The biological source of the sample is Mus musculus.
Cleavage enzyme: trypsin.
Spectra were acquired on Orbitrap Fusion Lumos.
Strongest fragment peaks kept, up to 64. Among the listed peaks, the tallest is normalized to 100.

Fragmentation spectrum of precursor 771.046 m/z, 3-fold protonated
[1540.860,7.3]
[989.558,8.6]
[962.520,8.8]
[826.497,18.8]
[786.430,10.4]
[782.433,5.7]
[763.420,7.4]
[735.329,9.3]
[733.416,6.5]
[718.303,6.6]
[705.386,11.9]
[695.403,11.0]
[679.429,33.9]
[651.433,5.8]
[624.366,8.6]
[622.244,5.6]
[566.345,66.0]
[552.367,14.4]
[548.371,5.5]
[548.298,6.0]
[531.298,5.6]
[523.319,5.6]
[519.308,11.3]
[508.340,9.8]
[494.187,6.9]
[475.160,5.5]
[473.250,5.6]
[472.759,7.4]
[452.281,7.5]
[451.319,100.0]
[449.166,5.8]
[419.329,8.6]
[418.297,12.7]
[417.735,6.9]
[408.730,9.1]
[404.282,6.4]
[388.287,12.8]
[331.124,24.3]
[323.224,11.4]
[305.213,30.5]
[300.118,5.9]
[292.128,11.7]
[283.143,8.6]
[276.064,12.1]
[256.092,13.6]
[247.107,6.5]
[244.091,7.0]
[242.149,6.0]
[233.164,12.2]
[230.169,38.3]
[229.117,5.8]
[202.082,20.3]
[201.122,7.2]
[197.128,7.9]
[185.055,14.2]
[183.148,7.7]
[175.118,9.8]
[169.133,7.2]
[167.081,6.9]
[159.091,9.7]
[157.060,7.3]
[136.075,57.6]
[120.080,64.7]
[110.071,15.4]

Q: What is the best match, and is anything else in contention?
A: SNEYQLIDC(cam)AQYFLDK(tmtpro) - 0.99

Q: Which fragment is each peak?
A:
120.080  imm(F)
136.075  imm(Y)
185.055  b2-NH3+
201.122  int(ID-CO)
202.082  b2+
229.117  int(ID)
242.149  int(QL)
244.091  int(NE)
276.064  int(DC(cam))
292.128  int(YQ)
305.213  cleaved tag
331.124  b3+
451.319  y1+
475.160  int(DC(cam)AQ)
494.187  b4+
566.345  y2+
622.244  b5+
679.429  y3+
718.303  b6-NH3+
735.329  b6+
826.497  y4+
989.558  y5+

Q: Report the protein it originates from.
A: Guanine nucleotide-binding protein G(s) subunit alpha isoforms XLas (Gnas, Q6R0H7), residues 905 to 920.

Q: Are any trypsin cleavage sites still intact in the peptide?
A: Count: 0.

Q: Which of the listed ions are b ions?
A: b2, b3, b4, b5 and b6.